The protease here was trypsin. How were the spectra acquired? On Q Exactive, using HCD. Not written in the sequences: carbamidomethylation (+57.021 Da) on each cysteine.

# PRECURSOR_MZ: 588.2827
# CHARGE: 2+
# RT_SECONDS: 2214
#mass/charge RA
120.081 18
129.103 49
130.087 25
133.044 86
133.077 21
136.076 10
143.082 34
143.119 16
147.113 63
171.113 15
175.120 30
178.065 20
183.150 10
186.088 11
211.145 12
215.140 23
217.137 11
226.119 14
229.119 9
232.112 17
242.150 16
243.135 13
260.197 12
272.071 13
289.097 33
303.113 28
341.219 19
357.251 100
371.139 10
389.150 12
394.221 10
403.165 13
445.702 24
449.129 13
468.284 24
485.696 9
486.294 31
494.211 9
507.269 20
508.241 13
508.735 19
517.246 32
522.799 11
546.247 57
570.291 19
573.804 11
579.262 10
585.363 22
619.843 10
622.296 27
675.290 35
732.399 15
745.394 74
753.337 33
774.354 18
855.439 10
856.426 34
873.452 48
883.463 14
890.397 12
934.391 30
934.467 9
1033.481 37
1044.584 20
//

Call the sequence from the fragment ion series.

Precursor neutral mass is 1174.551 Da (m/z 588.2827, charge state 2+).

Stepping through the y ions from the C-terminus, beginning from water plus a proton (19.018):
y1 147.113: +128.095 = K
y2 260.197: +113.084 = L/I
y3 357.251: +97.054 = P
y4 486.294: +129.043 = E
y5 585.363: +99.069 = V
y6 745.394: +160.031 = C(+57.02)
y7 873.452: +128.058 = Q
y8 1033.481: +160.029 = C(+57.02)
Subtract the last y ion from the whole peptide (MH+): 142.08 = a gap consistent with A + A

Take a proton (1.007) as the start and read the b series from the N-terminus:
b2 143.082: +142.075 = a gap consistent with A + A
b3 303.113: +160.031 = C(+57.02)

So far the sequence reads {142.075}CQCVEPLK, with masses in place of the unread parts. Any L could be I.

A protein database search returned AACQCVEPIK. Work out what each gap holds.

AA weighs 142.074, for the gap of 142.075.
Total: 1174.547 Da calculated, 1174.551 Da from the precursor.

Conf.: secure
Fragment annotation:
  357.251 y3
  133.044 immonium C(cam)
  745.394 y6
  147.113 y1
  129.103 y1-H2O
  873.452 y7
  1033.481 y8
  143.082 b2
  856.426 y7-NH3
  517.246 y8++
  486.294 y4
  303.113 b3
  130.087 y1-NH3
  468.284 y4-H2O
  585.363 y5
  508.735 y8-NH3++
  508.241 y8-H2O++
  449.129 CQC internal
  389.150 CVE internal
  260.197 y2
  855.439 y7-H2O
  371.139 CVE-H2O internal